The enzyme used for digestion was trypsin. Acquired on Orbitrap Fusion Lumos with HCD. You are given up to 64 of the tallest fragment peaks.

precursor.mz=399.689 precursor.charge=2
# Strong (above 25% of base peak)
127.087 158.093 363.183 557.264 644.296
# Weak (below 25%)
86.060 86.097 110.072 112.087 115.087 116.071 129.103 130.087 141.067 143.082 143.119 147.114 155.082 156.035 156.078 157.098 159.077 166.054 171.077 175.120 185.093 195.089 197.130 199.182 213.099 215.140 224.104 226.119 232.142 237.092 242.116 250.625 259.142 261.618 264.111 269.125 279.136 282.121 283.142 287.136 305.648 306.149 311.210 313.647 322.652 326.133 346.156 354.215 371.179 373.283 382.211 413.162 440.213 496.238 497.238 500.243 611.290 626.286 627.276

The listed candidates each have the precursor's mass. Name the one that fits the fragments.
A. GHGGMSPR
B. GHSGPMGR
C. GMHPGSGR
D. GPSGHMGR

D fits best.

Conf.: 0.99
Peak identities: 110.072 = H immonium, 112.087 = R-NH3 immonium, 127.087 = a2, 155.082 = b2, 157.098 = PS-CO internal, 158.093 = y1-NH3, 175.120 = y1, 185.093 = PS internal, 195.089 = GH internal, 224.104 = b3-H2O, 232.142 = y2, 242.116 = b3, 250.625 = y4++, 264.111 = SGH-H2O internal, 279.136 = y5++, 282.121 = SGH internal, 313.647 = y6-H2O++, 322.652 = y6++, 326.133 = GHM internal, 346.156 = y3-NH3, 363.183 = y3, 371.179 = y7++, 413.162 = SGHM internal, 500.243 = y4, 557.264 = y5, 626.286 = y6-H2O, 627.276 = y6-NH3, 644.296 = y6